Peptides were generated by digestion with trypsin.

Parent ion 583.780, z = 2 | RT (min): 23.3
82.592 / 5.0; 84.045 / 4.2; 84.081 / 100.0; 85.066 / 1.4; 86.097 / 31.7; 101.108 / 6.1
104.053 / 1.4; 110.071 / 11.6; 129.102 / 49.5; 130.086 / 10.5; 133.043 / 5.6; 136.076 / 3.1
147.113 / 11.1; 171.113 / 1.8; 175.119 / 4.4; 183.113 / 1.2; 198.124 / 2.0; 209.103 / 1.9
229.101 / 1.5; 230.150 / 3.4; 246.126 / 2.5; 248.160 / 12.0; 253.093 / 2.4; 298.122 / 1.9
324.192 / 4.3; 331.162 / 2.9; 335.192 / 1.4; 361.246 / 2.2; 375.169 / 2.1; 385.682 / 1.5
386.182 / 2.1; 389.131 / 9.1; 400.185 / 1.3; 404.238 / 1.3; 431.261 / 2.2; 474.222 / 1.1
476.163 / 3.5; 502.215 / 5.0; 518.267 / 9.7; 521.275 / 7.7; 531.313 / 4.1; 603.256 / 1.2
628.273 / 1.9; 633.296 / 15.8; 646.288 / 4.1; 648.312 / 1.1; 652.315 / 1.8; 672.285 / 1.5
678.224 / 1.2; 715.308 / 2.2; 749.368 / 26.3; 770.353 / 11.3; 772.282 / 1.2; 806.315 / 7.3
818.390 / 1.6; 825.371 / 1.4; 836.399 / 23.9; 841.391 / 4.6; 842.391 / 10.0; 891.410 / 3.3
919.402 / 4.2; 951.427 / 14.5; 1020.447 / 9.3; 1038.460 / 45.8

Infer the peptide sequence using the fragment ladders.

Neutral mass 1165.545 Da (precursor m/z 583.780, 2+).

The y-ion series, read from the C-terminus, with a start of 19.018 (water plus a proton):
y1 147.113: +128.095 = K
y2 248.160: +101.047 = T
y3 361.246: +113.086 = L/I
y4 521.275: +160.029 = C(+57.02)
y5 652.315: +131.040 = M
y6 749.368: +97.053 = P
y7 836.399: +87.031 = S
y8 951.427: +115.028 = D
y9 1038.460: +87.033 = S
Spacing between the final y ion and MH+: 128.09 = K

The b series is read from the N-terminus and starts from a proton (1.007):
b? 331.162: +330.155 = a gap, left open
b? 646.288: +315.126 = a gap that fits E + W (order open)
b? 806.315: +160.027 = C(+57.02)
b? 919.402: +113.087 = L/I
b? 1020.447: +101.045 = T
From the last b ion up to MH+ less water: 128.10 = K

Match = KSDSPMC[+57.0215]ITK, mass (calc.) = 1165.547 Da. The mass differences alone cannot distinguish L from I.

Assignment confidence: high
Fragment matches: [(84.081, "imm K-NH3"), (129.102, "y1-H2O"), (1038.460, "y9"), (86.097, "imm L/I"), (749.368, "y6"), (836.399, "y7"), (951.427, "y8"), (248.160, "y2"), (147.113, "y1"), (130.086, "y1-NH3"), (1020.447, "b9"), (389.131, "internal PMC[+57.0215]"), (521.275, "y4"), (806.315, "b7"), (101.108, "a1"), (133.043, "imm C(cam)"), (502.215, "b9-NH3++"), (919.402, "b8"), (646.288, "b6"), (476.163, "internal SPMC[+57.0215]"), (230.150, "y2-H2O"), (891.410, "a8"), (331.162, "b3"), (361.246, "y3"), (375.169, "internal C[+57.0215]IT"), (198.124, "b2-H2O"), (628.273, "b6-H2O"), (652.315, "y5"), (818.390, "y7-H2O"), (229.101, "internal PM"), (104.053, "imm M"), (400.185, "b4-H2O")]